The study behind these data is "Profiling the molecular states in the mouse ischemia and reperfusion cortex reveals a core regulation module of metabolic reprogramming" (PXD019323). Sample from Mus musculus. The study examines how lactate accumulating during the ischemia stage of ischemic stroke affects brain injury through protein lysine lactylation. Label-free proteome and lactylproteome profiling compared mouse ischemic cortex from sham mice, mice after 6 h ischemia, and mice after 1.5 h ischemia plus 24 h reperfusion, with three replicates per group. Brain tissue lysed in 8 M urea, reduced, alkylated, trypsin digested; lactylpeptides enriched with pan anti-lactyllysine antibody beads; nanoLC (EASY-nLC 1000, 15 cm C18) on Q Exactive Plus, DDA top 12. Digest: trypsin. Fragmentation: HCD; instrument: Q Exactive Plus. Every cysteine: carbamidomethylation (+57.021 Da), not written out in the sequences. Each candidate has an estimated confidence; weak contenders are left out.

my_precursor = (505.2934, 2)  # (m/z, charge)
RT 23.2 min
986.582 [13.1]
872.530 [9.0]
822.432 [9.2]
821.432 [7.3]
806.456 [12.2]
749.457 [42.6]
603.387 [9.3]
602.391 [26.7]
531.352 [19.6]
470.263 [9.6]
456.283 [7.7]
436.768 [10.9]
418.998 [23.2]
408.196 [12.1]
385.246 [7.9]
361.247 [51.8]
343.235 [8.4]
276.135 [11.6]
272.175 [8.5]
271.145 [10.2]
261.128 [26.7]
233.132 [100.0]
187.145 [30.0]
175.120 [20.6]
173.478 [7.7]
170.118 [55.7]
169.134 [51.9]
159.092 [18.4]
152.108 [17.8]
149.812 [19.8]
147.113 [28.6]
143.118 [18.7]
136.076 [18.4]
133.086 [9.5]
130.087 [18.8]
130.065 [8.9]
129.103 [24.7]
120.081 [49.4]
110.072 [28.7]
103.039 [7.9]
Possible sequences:
1. M[+15.9949]IFAGIK[+86.0368]K - 90%
Molecular formula: C47H80N10O12S
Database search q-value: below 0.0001
Order taken from the database: M1-I2, G5-I6
Ion assignments: immonium F 120.081, y(1)-H2O 129.103, y(1)-NH3 130.087, y(1) 147.113, a(2) 233.132, b(2) 261.128, FAG internal 276.135, y(2)-H2O 343.235, y(2) 361.247, GIK[+86.0368] internal 385.246, b(3) 408.196, AGIK[+86.0368] internal 456.283, y(4) 531.352, y(5) 602.391, y(6) 749.457